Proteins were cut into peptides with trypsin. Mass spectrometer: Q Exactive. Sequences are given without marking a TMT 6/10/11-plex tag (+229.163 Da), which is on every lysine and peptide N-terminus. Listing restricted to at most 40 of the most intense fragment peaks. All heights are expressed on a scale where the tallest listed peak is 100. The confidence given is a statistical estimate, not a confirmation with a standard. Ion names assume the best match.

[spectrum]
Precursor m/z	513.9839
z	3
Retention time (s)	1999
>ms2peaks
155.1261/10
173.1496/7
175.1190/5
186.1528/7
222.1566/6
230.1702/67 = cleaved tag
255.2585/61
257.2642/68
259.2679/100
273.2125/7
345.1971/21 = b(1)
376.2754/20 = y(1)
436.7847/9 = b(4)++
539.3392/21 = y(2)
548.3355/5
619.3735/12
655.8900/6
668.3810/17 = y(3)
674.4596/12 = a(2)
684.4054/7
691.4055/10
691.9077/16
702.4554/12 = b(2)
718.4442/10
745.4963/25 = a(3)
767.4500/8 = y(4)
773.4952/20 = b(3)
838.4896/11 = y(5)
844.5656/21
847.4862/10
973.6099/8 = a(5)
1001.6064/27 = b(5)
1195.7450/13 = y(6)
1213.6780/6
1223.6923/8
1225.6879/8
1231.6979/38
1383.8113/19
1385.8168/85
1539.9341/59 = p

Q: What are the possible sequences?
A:
- DKAVEYK, 99%